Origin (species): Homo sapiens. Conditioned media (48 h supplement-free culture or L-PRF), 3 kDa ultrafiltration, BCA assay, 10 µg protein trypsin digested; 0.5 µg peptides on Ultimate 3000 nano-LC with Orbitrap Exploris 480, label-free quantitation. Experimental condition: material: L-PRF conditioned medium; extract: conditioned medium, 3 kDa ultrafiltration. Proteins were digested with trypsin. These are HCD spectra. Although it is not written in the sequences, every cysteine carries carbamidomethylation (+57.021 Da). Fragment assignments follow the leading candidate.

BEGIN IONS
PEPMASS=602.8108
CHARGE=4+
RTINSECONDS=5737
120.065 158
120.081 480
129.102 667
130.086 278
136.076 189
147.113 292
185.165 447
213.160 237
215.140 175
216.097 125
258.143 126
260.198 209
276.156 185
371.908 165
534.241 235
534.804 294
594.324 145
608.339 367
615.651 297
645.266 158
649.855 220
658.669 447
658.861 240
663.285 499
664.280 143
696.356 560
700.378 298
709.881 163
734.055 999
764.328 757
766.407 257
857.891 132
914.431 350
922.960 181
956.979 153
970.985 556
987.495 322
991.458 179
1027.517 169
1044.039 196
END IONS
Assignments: y1 +K 147.113 | y2 +E 276.156 | y4 +EE 534.241 | y5 +E 663.285 | y6 +T 764.328 | y8 +NL 991.458 | b9^2 534.804 | b10^2 +F 608.339 | b11^2 +T 658.861 | b13^2 +TN 766.407 | y1-H2O 129.102 | y1-NH3 130.086 | y2-H2O 258.143 | y5-H2O 645.266 | b11-H2O^2 649.855 | b12-H2O^2 700.378 | internal LT 215.140 | internal TN 216.097 | imm F 120.081
Interpretation: KLLEDRIAEFTTNLTEEEEK (confident, 99%)
Mods: none
Formula: C104H170N26O39
Theoretical neutral mass: 2407.2118 Da
Mass error: +0.9 ppm
Explained intensity: 48%
Protein's organism: Homo sapiens
Measured neutral mass: 2407.214 Da